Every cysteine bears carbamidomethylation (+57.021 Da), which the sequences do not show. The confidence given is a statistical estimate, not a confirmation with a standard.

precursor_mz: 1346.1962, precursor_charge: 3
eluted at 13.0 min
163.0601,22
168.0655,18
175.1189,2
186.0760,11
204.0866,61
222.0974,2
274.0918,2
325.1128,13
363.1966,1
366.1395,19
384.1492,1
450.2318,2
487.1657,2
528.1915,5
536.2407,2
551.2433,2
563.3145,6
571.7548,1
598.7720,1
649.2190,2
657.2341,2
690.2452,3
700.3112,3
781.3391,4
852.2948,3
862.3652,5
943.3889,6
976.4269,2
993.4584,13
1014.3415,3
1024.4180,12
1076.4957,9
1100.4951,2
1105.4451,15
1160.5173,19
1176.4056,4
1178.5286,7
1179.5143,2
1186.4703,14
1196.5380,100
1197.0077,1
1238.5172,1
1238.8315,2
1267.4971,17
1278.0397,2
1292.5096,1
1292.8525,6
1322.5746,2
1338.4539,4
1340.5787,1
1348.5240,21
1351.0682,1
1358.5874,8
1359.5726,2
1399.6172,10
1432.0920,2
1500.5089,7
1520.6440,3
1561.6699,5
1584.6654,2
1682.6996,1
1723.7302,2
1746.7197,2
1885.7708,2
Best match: N[+3042.0839]NSDISSTR at M+1
Estimated confidence: 90%
Mods: an N-glycan of composition HexNAc7Hex10 on N1
Formula: C153H255N21O103
Share of listed intensity explained: 54%
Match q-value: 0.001
Measured neutral mass: 4035.567 Da (M+1 peak)
Assignments:
HexNAc-2H2O: 168.0655
y_1: 175.1189
HexNAc-H2O: 186.0760
HexNAc: 204.0866
y_3: 363.1966
HexHexNAc: 366.1395
y_4: 450.2318
Hex2HexNAc: 528.1915
y_5: 563.3145
Y1++: 598.7720
Y2++: 700.3112
Y3++: 781.3391
Y4++: 862.3652
Y5++: 943.3889
Y0: 993.4584
Y1: 1196.5380
Y2: 1399.6172
Y3: 1561.6699
Y4: 1723.7302
Y5: 1885.7708

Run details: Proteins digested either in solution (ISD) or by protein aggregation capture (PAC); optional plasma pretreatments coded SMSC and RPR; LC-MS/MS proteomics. Digestion protease: trypsin. The method of fragmentation was HCD.